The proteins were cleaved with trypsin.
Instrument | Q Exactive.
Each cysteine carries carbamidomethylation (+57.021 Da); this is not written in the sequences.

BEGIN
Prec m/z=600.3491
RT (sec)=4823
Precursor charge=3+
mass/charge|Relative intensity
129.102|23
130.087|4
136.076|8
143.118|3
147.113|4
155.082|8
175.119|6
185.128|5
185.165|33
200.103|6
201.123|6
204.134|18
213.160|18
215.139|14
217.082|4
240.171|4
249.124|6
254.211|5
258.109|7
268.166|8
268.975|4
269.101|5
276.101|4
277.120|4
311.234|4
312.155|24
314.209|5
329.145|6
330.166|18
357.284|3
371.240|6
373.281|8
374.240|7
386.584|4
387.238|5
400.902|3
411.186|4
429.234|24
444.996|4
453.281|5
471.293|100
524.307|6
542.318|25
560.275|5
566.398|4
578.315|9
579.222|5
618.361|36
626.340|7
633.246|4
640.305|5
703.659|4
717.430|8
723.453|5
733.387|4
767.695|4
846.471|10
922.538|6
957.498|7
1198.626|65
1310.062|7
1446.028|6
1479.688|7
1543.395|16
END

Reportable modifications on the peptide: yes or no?
No modifications to list.

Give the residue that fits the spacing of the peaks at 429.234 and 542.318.
The gap comes to 113.084. The residue that fits is leucine or isoleucine (L/I), residue mass 113.084.

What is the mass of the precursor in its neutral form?
In daltons, 1798.025, from (m/z − 1.00728) × 3.

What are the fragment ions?
147.113 = y1 +K; 204.134 = y2 +G; 374.240 = y4 +GL; 471.293 = y5 +P; 618.361 = y6 +F; 717.430 = y7 +V; 846.471 = y8 +E; 213.160 = b2 +VI; 429.234 = b4 +DT; 542.318 = b5 +L; 129.102 = y1-18; 130.087 = y1-17; 957.498 = y9-17; 524.307 = b5-18; 185.165 = a2; 155.082 = internal-PG; 185.128 = internal-LA; 200.103 = internal-AQ; 215.139 = internal-TL; 217.082 = internal-DT; 258.109 = internal-QE; 268.166 = internal-PGL; 312.155 = internal-IDT-18; 314.209 = internal-TLV; 329.145 = internal-AQE; 330.166 = internal-IDT

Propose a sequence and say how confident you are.
VIDTLVLAQEVFPGLGK (99%)

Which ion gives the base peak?
Assignment for m/z 471.293: y5, i.e. the last 5 residues (PGLGK), charge 1+.